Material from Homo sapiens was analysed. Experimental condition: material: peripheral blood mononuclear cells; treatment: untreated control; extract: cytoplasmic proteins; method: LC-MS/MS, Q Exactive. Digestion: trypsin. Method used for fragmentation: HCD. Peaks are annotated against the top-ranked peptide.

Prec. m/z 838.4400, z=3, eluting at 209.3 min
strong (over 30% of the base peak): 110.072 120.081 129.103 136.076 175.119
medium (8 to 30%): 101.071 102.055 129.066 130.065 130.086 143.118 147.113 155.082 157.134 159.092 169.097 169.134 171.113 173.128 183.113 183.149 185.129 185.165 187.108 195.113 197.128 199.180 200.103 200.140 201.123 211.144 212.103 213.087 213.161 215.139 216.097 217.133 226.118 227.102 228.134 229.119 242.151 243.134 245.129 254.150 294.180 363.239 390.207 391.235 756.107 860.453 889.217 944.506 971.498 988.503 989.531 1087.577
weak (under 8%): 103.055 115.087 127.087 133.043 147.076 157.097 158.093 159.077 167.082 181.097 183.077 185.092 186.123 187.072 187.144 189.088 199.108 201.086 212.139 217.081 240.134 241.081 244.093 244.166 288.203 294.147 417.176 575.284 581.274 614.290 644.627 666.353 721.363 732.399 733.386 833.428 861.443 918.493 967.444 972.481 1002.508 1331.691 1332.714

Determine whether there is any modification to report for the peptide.
None to report.

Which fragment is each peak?
175.119,y1
390.207,y4
732.399,y7
860.453,y8
988.503,y9
1087.577,y10
1331.691,y12
666.353,y12 2+
918.493,y17 2+
200.103,b2
581.274,b5
971.498,b9
158.093,y1-NH3
861.443,y16-NH3 2+
183.077,b2-NH3
417.176,b4-NH3
101.071,a1
216.097,int(GSA)
294.180,int(PPV)
391.235,int(PPPV)
120.081,immonium F

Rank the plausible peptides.
QASFFPPPVPNPFVQQTQIGSAR, near certain, 99%

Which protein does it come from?
Lysophosphatidylcholine acyltransferase 2 (LPCAT2, Q7L5N7), residues 32 to 54.